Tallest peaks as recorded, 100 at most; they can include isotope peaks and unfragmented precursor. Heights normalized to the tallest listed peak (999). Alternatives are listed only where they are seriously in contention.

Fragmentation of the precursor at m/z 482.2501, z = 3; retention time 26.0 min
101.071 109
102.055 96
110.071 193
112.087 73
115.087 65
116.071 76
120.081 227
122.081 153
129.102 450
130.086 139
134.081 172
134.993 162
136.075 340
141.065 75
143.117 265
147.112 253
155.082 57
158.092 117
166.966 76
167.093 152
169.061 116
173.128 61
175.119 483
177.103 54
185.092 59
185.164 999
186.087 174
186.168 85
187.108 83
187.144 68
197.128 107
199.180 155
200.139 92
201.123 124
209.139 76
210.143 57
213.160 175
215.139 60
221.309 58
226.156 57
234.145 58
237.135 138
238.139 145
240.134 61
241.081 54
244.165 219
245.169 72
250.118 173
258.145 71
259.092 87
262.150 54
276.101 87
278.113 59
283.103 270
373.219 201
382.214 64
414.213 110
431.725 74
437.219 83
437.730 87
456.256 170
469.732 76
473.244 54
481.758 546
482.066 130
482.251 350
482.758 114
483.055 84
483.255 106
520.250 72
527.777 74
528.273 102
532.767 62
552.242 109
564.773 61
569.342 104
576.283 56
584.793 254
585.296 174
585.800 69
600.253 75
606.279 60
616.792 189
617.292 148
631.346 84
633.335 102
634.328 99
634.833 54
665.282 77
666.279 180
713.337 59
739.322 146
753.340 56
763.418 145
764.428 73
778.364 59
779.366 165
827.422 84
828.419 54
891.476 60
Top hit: LVNYQH(+57.02)LM(+15.99)PTR, good
Mods: carbamidomethylation on H6 and oxidation on M8
Calculated mass: 1443.7293 Da
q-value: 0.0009
Neutral mass: 1443.728 Da
Residues whose order the peaks leave open: L1-V2, N3-Q5, P9-T10
Fragment matches:
- 185.164: a2
- 175.119: y1
- 482.251: p+++
- 136.075: Imm-Y
- 584.793: y9-CH4SO++
- 373.219: y3
- 110.071: Imm-H
- 616.792: y9++
- 213.160: b2
- 585.296: y9-CH4SO++ M+1
- 456.256: y4-CH4SO
- 617.292: y9++ M+1
- 763.418: y6-CH4SO
- 158.092: y1-NH3
- 414.213: y6++
- 101.071: Imm-Q
- 569.342: y5-CH4SO
- 633.335: y5
- 186.168: a2 M+1
- 827.422: y6
- 469.732: y7-NH3++
- 600.253: internal NYQH(+57.02)
- 112.087: Imm-R-NH3
- 764.428: y6-CH4SO M+1
- 520.250: y4
- 585.800: y9-CH4SO++ M+2
- 382.214: y6-CH4SO++
- 891.476: y7-CH4SO
- 576.283: b9-H2O++
- 828.419: y6 M+1
- 473.244: b4-NH3

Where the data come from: The sample was sourced from Arabidopsis thaliana. The sample: material: 7-day-old seedling lysate. Digested with trypsin. Measured on Q Exactive HF-X.